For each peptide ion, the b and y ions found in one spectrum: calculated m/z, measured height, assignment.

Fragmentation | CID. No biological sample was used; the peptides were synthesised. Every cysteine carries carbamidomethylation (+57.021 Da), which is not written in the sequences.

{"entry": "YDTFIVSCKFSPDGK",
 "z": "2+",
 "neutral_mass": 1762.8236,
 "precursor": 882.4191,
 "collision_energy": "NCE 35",
 "peaks": [[279.098, 2, "b2"], [319.161, 3, "y3"], [380.145, 7, "b3"], [389.708, 1, "y7++"], [416.214, 22, "y4"], [503.246, 23, "y5"], [513.240, 3, "y9++"], [527.214, 10, "b4"], [562.774, 7, "y10++"], [619.316, 4, "y11++"], [631.300, 2, "b10++"], [640.298, 11, "b5"], [650.314, 16, "y6"], [674.816, 4, "b11++"], [692.850, 8, "y12++"], [739.366, 10, "b6"], [743.374, 56, "y13++"], [778.409, 7, "y7"], [780.856, 2, "b13++"], [800.887, 15, "y14++"], [809.366, 13, "b14++"], [826.398, 5, "b7"], [938.440, 19, "y8"], [986.429, 6, "b8"], [1025.472, 100, "y9"], [1114.524, 4, "b9"], [1124.541, 82, "y10"], [1237.625, 29, "y11"], [1261.592, 17, "b10"], [1348.624, 32, "b11"], [1384.693, 2, "y12"], [1445.677, 1, "b12"], [1485.741, 2, "y13"], [1560.704, 27, "b13"], [1600.768, 1, "y14"], [1617.725, 2, "b14"]]}

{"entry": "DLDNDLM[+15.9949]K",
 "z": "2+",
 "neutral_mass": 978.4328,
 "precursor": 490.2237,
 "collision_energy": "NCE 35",
 "peaks": [[147.113, 2, "y1"], [229.118, 24, "b2"], [294.148, 5, "y2"], [318.655, 1, "y5++"], [344.145, 8, "b3"], [376.168, 2, "y6++"], [407.232, 4, "y3"], [432.710, 5, "y7++"], [458.188, 10, "b4"], [522.259, 6, "y4"], [573.215, 3, "b5"], [636.302, 19, "y5"], [686.299, 2, "b6"], [751.329, 100, "y6"], [833.335, 7, "b7"], [864.413, 1, "y7"]]}

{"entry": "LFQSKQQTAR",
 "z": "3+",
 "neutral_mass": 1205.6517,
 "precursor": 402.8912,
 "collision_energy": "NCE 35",
 "peaks": [[123.582, 1, "y2++"], [174.106, 1, "y3++"], [175.119, 1, "y1"], [238.135, 1, "y4++"], [246.156, 1, "y2"], [261.160, 20, "b2"], [302.164, 1, "y5++"], [302.676, 1, "b5++"], [347.204, 2, "y3"], [366.212, 3, "y6++"], [366.706, 3, "b6++"], [389.218, 4, "b3"], [409.728, 12, "y7++"], [430.735, 1, "b7++"], [473.757, 100, "y8++"], [475.262, 3, "y4"], [476.250, 1, "b4"], [481.259, 1, "b8++"], [547.291, 13, "y9++"], [603.321, 2, "y5"], [604.345, 1, "b5"], [731.416, 1, "y6"], [732.404, 1, "b6"], [818.448, 1, "y7"], [860.462, 1, "b7"], [946.506, 1, "y8"]]}

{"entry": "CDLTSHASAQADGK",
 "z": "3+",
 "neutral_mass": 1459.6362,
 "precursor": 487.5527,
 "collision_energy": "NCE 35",
 "peaks": [[147.113, 3, "y1"], [160.084, 1, "y3++"], [204.134, 46, "y2"], [259.632, 1, "y5++"], [276.065, 33, "b2"], [295.151, 2, "y6++"], [319.161, 4, "y3"], [338.667, 2, "y7++"], [357.647, 48, "b6++"], [374.185, 3, "y8++"], [389.149, 26, "b3"], [390.198, 18, "y4"], [393.166, 29, "b7++"], [436.682, 14, "b8++"], [442.715, 14, "y9++"], [472.201, 9, "b9++"], [486.231, 1, "y10++"], [490.197, 1, "b4"], [518.257, 17, "y5"], [536.755, 82, "y11++"], [571.748, 9, "b11++"], [577.229, 2, "b5"], [589.294, 22, "y6"], [593.297, 100, "y12++"], [629.262, 53, "b12++"], [650.810, 28, "y13++"], [657.773, 17, "b13++"], [676.326, 52, "y7"], [714.288, 5, "b6"], [747.363, 40, "y8"], [785.325, 3, "b7"], [872.357, 7, "b8"], [884.422, 1, "y9"], [943.394, 6, "b9"], [971.454, 1, "y10"], [1071.452, 1, "b10"], [1072.502, 1, "y11"], [1142.490, 1, "b11"], [1185.586, 1, "y12"]]}